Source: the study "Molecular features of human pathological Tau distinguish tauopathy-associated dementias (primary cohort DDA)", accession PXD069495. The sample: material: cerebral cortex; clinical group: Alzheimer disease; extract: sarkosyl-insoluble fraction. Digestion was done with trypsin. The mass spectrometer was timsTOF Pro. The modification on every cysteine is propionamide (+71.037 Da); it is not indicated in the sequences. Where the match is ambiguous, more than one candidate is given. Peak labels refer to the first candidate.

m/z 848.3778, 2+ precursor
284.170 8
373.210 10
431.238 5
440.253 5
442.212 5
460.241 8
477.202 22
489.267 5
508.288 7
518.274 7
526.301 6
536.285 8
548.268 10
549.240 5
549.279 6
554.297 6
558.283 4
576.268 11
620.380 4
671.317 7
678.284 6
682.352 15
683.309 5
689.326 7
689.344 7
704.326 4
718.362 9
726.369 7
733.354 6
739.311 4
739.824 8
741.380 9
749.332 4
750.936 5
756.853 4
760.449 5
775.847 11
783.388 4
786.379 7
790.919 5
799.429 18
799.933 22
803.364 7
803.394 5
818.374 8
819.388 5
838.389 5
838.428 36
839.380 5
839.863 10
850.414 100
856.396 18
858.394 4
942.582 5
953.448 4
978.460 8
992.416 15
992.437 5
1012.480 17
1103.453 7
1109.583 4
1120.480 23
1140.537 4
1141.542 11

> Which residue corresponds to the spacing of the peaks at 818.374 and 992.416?
It works out to 174.042, which fits cysteine (C) with propionamide (residue mass 174.046).

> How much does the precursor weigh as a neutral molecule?
It is 1694.741 Da, since (m/z − 1.00728) × 2 gives that value.

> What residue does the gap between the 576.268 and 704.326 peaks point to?
They sit 128.058 apart, and that matches glutamine (Q) (residue mass 128.059).

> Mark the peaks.
284.170: y2 +HK, 431.238: y3 +F, 518.274: y4 +S, 689.344: y6 +GN, 818.374: y7 +E, 992.416: y8 +C, 1120.480: y9 +Q, 739.311: y12 2+ +EEV, 477.202: b4, 576.268: b5 +V, 704.326: b6 +Q, 671.317: y6-H2O, 1103.453: y9-NH3, 548.268: a5, 839.380: prec-H2O 2+, 839.863: prec-NH3 2+

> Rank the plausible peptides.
{"FAEEVQCEGNSFHK": "very strong"}

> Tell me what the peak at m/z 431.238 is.
At m/z 431.238: y3, corresponding to the last 3 residues (FHK), charge 1+.

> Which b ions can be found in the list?
b4, b5 and b6.

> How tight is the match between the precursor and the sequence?
Referenced to the computed m/z of 848.3752, the error is +3.1 ppm.